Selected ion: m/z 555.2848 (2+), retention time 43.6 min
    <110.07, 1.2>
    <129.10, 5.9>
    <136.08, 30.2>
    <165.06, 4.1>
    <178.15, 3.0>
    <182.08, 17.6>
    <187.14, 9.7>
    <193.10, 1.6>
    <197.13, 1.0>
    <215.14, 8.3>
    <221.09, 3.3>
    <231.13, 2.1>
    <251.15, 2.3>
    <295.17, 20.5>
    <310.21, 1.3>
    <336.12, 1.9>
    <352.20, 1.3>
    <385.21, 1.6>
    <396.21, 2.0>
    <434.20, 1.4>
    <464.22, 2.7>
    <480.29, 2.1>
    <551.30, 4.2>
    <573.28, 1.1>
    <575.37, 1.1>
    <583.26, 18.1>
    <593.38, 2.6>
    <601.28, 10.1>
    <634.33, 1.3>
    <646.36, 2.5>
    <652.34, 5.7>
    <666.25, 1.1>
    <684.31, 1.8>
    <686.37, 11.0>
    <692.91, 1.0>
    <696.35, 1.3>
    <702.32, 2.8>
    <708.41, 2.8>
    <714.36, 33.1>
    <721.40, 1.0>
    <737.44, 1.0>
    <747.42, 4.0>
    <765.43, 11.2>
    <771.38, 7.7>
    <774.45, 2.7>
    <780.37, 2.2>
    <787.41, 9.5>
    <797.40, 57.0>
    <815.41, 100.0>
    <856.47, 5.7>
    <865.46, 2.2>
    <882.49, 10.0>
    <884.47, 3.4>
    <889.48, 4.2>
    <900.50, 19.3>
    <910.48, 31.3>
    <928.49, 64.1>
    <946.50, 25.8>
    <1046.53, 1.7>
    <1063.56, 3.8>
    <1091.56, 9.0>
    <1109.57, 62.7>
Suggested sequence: YGDKHITLY
Probability correct: 99%
Not ruled out: n/a
Calculated mass: 1108.5553 Da | Mass error: -0.2 ppm | Intensity explained: 84% | From protein: Transcription elongation factor SPT6 (SUPT6H, Q7KZ85) | Location: 1116-1124 | Organism: Homo sapiens | Neutral mass: 1108.555 Da
Peaks accounted for: 110.07 immonium H | 136.08 immonium Y | 182.08 y1 | 187.14 IT-CO internal | 193.10 a2 | 197.13 IT-H2O internal | 215.14 IT internal | 221.09 b2 | 251.15 HI internal | 295.17 y2 | 336.12 b3 | 352.20 HIT internal | 396.21 y3 | 464.22 b4 | 480.29 KHIT internal | 573.28 a5 | 583.26 b5-H2O | 601.28 b5 | 646.36 y5 | 686.37 a6 | 696.35 b6-H2O | 714.36 b6 | 774.45 y6 | 787.41 a7 | 797.40 b7-H2O | 815.41 b7 | 889.48 y7 | 900.50 a8 | 910.48 b8-H2O | 928.49 b8 | 946.50 y8 | 1109.57 prec

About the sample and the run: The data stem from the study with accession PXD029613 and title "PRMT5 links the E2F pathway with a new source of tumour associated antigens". Sampled organism(s): Homo sapiens. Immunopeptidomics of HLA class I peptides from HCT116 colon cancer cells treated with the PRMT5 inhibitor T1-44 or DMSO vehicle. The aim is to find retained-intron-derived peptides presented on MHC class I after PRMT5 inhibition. Experimental condition: strain: HCT116; material: colon cancer cells. Prep note: protease digestion skipped. MS/MS acquired on Orbitrap Fusion Lumos.